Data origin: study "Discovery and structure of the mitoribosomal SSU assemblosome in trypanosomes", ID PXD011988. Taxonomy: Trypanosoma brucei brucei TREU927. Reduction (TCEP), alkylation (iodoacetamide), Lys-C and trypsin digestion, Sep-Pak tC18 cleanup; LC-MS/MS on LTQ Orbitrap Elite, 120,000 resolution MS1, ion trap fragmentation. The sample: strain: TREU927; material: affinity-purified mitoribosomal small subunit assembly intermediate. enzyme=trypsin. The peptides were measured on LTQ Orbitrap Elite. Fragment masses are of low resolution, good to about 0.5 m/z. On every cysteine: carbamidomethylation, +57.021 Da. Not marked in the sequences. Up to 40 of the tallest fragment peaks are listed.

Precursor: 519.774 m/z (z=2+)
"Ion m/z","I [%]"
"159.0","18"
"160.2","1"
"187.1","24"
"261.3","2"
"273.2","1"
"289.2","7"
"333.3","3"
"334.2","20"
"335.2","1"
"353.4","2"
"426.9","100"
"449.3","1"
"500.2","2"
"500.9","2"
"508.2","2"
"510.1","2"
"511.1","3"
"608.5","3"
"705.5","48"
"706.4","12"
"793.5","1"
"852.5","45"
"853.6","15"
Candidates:
1. SVFPFQWK [leaning, 80%]
Precursor neutral mass: 1037.533 Da
Peak identities: 333.3 y2 +WK, 608.5 y4 +FQ, 705.5 y5 +P, 353.4 y5++, 852.5 y6 +F, 426.9 y6++, 187.1 b2 +SV, 334.2 b3 +F, 511.1 precursor-H2O++, 159.0 imm. W, 853.6 y6 M+1